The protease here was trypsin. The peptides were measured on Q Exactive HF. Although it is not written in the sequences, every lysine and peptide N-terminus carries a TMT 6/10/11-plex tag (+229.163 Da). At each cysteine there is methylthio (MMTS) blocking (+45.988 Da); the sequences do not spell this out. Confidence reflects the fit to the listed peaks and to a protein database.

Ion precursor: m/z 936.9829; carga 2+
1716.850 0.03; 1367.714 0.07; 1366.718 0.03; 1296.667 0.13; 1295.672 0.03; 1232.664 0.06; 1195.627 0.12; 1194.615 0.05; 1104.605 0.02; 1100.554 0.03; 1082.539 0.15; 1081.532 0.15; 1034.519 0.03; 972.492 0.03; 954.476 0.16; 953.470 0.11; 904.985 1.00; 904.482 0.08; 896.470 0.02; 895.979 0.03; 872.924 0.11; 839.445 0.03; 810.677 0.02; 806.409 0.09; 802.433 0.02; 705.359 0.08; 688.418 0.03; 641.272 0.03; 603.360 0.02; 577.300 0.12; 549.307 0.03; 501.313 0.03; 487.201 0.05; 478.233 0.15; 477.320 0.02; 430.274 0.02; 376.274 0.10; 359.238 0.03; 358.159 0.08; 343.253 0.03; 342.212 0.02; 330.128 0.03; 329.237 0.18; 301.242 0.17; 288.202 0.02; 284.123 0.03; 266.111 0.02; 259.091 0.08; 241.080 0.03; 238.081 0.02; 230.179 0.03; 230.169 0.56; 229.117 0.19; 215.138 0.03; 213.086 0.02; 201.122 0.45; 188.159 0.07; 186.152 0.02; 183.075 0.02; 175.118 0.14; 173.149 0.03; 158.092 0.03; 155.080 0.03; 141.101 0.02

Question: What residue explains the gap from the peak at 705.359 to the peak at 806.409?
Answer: They sit 101.050 apart, and that matches threonine (T) (residue mass 101.048).

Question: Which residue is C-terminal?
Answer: Residue: lysine (K).

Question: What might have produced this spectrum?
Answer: VCVQTVESGAM(+15.99)TK - very high, 99%

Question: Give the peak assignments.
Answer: [(230.169, "intact tag"), (301.242, "a1"), (329.237, "b1"), (376.274, "y1"), (477.320, "y2"), (478.233, "b2"), (549.307, "a3"), (577.300, "b3"), (688.418, "y5-CH4SO"), (705.359, "b4"), (806.409, "b5"), (839.445, "y6"), (904.985, "prec-CH4SO++"), (1034.519, "b7"), (1104.605, "y9-CH4SO"), (1232.664, "y10-CH4SO"), (1296.667, "y10")]

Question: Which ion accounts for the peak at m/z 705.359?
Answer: Peak m/z 705.359 -> b4: the first 4 residues (VCVQ), charge 1+.